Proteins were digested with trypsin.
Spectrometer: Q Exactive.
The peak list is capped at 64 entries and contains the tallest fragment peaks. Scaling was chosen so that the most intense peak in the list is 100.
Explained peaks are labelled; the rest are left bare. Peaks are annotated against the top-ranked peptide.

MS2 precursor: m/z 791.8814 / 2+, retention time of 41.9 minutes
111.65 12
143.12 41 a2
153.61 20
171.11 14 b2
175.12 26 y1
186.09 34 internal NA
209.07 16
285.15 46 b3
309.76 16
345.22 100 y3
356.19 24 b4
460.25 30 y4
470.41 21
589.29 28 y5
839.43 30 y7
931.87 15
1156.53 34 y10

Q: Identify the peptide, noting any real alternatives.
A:
1. AVNAAGMEHIEN(deam)GLR	99%

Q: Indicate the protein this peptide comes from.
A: Histidinol-phosphate aminotransferase (hisC, A0A0K2G736), residues 278 to 292.

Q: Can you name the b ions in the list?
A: b2, b3 and b4.

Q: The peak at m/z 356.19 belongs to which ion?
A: m/z 356.19 = b4; the first 4 residues (AVNA), charge 1+.

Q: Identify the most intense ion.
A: That's y3 at m/z 345.22, in other words the last 3 residues (GLR), charge 1+.